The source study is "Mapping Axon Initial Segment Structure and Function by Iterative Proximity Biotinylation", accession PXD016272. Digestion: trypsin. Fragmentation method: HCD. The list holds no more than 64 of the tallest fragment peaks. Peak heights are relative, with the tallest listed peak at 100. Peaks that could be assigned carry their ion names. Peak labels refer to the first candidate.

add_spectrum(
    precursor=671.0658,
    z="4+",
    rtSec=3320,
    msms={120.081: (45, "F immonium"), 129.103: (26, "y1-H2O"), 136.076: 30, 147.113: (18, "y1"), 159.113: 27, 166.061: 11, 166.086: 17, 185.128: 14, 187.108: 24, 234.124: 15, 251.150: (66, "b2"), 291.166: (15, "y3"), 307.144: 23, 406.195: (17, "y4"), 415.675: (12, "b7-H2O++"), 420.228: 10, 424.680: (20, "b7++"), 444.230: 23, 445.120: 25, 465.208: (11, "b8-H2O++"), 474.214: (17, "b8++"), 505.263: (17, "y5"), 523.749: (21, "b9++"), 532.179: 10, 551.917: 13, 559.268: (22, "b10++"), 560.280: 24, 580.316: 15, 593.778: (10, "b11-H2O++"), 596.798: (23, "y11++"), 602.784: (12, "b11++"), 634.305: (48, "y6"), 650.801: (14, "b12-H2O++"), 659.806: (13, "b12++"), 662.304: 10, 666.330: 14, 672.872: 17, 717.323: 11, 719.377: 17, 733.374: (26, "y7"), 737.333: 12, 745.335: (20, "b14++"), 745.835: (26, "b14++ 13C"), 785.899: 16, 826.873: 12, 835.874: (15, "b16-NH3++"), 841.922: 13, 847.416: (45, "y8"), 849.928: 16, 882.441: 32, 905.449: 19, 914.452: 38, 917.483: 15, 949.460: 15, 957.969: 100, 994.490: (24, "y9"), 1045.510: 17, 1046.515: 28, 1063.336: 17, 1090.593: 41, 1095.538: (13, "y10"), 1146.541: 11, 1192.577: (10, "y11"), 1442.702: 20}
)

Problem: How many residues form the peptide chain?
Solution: Number of residues: 25.

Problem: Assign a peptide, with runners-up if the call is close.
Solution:
1) LHDEDHTVVASNNGPTFNVEVDGSK (very high)

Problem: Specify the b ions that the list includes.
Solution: b2, b7, b8, b9, b10, b11, b12 and b14.

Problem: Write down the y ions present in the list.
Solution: y1, y3, y4, y5, y6, y7, y8, y9, y10 and y11.